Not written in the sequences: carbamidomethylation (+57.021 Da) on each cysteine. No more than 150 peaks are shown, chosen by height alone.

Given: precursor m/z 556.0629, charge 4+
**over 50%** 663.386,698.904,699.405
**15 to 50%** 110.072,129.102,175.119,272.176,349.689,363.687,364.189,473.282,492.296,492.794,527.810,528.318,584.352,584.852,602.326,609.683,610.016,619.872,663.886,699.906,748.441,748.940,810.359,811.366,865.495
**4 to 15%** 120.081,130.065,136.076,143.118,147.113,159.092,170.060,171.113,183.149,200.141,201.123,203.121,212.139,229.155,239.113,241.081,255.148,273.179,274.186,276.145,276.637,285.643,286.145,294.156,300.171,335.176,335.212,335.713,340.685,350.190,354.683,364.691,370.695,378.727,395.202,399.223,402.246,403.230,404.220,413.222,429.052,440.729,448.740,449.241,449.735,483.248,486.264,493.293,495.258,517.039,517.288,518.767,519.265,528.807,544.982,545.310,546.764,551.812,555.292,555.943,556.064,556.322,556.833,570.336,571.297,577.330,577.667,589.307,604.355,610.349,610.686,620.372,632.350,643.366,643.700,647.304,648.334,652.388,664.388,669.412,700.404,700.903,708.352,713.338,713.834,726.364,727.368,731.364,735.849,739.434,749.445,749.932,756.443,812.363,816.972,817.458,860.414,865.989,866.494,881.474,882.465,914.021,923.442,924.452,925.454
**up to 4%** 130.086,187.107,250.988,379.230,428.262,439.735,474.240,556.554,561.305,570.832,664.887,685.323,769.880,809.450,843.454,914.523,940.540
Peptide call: GVHTPPHVASALAGAVSPGALRR
Confidence in the match: 99%
Runners-up: none close
Mods: none | Elemental formula: C97H161N33O27 | Calculated mass: 2220.2240 Da | Precursor error: -0.7 ppm | Matched intensity: 64% | Measured neutral mass: 2220.222 Da
Ions assigned: 175.119 = y1 +R, 669.412 = y6, 335.212 = y6^2, 756.443 = y7 +S, 378.727 = y7^2, 428.262 = y8^2 +V, 492.296 = y10^2 +GA, 527.810 = y11^2 +A, 584.352 = y12^2 +L, 619.872 = y13^2 +A, 663.386 = y14^2 +S, 698.904 = y15^2 +A, 748.441 = y16^2 +V, 816.972 = y17^2 +H, 544.982 = y17^3, 865.495 = y18^2 +P, 577.330 = y18^3, 914.021 = y19^2 +P, 609.683 = y19^3, 643.366 = y20^3 +T, 517.039 = y21^4 +H, 294.156 = b3 +GVH, 395.202 = b4 +T, 589.307 = b6 +PP, 726.364 = b7 +H, 363.687 = b7^2, 413.222 = b8^2 +V, 448.740 = b9^2 +A, 652.388 = y6-NH3, 276.145 = b3-H2O, 571.297 = b6-H2O, 708.352 = b7-H2O, 354.683 = b7-H2O^2, 404.220 = b8-H2O^2, 439.735 = b9-H2O^2, 483.248 = b10-H2O^2, 518.767 = b11-H2O^2, 129.102 = a2, 551.812 = precursor-NH3^4, 556.064 = precursor^4, 143.118 = int VA-CO, 171.113 = int VA, 187.107 = int VS, 239.113 = int HT, 110.072 = H immonium, 335.713 = y6^2 iso1, 364.189 = b7^2 iso1, 364.691 = b7^2 iso2, 379.230 = y7^2 iso1, 449.241 = b9^2 iso1, 492.794 = y10^2 iso1, 493.293 = y10^2 iso2, 517.288 = y21^4 iso1, 519.265 = b11-H2O^2 iso1, 577.667 = y18^3 iso1, 584.852 = y12^2 iso1, 610.016 = y19^3 iso1, 610.349 = y19^3 iso2, 610.686 = y19^3 iso3, 620.372 = y13^2 iso1, 643.700 = y20^3 iso1, 663.886 = y14^2 iso1, 664.388 = y14^2 iso2, 664.887 = y14^2 iso3, 699.405 = y15^2 iso1, 699.906 = y15^2 iso2, 700.404 = y15^2 iso3, 727.368 = b7 iso1, 748.940 = y16^2 iso1, 749.445 = y16^2 iso2, 914.523 = y19^2 iso1

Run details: Sample species: Homo sapiens. Fragmentation method: HCD.